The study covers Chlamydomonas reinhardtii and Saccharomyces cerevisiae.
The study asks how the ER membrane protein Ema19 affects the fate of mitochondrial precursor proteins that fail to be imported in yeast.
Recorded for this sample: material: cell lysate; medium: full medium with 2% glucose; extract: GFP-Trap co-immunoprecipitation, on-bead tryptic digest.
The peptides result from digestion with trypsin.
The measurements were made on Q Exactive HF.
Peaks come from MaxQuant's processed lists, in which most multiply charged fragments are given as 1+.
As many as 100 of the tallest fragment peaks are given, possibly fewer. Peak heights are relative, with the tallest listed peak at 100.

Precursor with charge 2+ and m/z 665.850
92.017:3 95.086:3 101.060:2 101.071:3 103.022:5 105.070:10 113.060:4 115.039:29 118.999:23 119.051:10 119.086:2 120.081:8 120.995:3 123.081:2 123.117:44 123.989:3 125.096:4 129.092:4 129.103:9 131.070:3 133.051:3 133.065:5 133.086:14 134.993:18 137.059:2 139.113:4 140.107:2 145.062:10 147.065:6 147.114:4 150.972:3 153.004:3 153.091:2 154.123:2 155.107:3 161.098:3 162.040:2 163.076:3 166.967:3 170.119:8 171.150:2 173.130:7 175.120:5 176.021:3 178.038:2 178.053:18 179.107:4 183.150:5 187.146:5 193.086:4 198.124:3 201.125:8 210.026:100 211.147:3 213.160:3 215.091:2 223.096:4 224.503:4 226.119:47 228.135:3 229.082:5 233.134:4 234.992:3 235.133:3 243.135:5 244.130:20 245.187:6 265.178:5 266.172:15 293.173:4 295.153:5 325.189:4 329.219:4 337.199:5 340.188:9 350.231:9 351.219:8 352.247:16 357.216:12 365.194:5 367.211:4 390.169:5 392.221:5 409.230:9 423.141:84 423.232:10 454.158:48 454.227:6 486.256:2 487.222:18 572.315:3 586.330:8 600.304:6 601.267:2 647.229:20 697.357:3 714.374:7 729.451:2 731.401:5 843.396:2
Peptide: [Carbamyl]-TVIENPLEM[Oxidation]LL [tentative, 40%] or something else [tentative, 60%]
Fragment ions: 145.062 is b1; 226.119 is b2-H2O; 244.130 is b2; 245.187 is y2; 329.219 is a3; 357.216 is b3; 392.221 is y3; 486.256 is b4; 600.304 is b5; 697.357 is b6; 731.401 is y6